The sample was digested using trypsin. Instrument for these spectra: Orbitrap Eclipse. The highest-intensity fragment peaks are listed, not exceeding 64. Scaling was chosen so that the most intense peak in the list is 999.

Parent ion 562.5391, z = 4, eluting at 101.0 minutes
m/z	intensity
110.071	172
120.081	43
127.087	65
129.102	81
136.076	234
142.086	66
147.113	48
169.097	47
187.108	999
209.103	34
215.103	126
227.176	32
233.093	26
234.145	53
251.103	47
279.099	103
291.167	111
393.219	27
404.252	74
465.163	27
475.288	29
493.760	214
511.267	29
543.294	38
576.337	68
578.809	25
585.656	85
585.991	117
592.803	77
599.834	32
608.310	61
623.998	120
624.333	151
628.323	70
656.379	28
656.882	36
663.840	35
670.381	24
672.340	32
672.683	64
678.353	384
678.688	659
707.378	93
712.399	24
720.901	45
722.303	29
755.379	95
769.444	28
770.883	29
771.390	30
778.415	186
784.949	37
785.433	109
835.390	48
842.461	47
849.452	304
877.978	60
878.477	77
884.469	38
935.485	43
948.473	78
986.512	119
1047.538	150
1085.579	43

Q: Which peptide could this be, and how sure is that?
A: DVYDADKELLVHAAMTALGSK 99%

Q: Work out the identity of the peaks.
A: 147.113: y1, 234.145: y2, 291.167: y3, 404.252: y4, 475.288: y5, 576.337: y6, 707.378: y7, 778.415: y8, 849.452: y9, 986.512: y10, 493.760: y10^2, 1085.579: y11, 543.294: y11^2, 599.834: y12^2, 656.379: y13^2, 720.901: y14^2, 784.949: y15^2, 842.461: y16^2, 877.978: y17^2, 585.656: y17^3, 935.485: y18^2, 623.998: y18^3, 678.353: y19^3, 215.103: b2, 770.883: b14^2, 129.102: y1-H2O, 187.108: a2, 209.103: int HA, 227.176: int LL, 251.103: int YD-CO, 279.099: int YD, 465.163: int YDAD, 110.071: Imm-H, 136.076: Imm-Y, 585.991: y17^3+i, 624.333: y18^3+i, 656.882: y13^2+i, 678.688: y19^3+i, 771.390: b14^2+i, 878.477: y17^2+i

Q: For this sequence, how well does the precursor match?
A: By calculation the m/z is 562.5386, which means an error of +0.9 ppm.

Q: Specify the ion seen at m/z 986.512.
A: That's y10 at m/z 986.512, in other words the last 10 residues (HAAMTALGSK), charge 1+.

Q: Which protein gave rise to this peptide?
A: T-complex protein 1 subunit epsilon (TGME49_202370, S8F368), residues 152 to 172.